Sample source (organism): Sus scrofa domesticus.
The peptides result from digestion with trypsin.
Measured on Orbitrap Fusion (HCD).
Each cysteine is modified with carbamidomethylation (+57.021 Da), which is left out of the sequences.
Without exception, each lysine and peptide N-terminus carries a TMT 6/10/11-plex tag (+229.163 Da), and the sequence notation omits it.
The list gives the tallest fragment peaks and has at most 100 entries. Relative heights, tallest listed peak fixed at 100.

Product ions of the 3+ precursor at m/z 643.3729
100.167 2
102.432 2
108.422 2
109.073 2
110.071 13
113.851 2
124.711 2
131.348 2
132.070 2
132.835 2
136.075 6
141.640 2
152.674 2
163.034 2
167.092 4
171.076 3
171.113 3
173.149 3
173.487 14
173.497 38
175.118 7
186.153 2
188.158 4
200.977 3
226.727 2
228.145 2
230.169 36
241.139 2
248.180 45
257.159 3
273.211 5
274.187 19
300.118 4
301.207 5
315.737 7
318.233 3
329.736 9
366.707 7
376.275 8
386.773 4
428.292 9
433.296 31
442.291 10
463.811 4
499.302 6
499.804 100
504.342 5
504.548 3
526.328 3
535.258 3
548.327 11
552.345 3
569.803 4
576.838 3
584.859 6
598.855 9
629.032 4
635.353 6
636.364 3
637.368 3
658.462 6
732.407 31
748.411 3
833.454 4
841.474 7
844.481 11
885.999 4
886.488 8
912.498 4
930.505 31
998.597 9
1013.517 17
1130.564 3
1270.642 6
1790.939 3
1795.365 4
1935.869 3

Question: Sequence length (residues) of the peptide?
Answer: It contains 12 residues.

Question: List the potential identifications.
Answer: AKPQDPTPSDGK [0.99]

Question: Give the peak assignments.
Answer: 230.17 is cleaved tag; 273.21 is a1+; 300.12 is int(PSD); 301.21 is b1+; 329.74 is b2++; 366.71 is y5++; 376.28 is y1+; 433.30 is y2+; 442.29 is b4++; 499.80 is b5++; 548.33 is y3+; 598.86 is b7++; 635.35 is y4+; 637.37 is precursor-H2O+++; 658.46 is b2+; 732.41 is y5+; 748.41 is b10++; 833.45 is y6+; 912.50 is y7-H2O+; 930.51 is y7+; 998.60 is b5+; 1270.64 is y10+

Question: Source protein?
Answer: Calpastatin (CAST, P12675), residues 101 to 112; number of other genes with the same peptide: 15.

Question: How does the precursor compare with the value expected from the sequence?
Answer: Calculated m/z 643.3734 implies an error of -0.8 ppm.

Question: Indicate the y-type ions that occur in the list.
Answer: y1, y2, y3, y4, y5, y6, y7 and y10.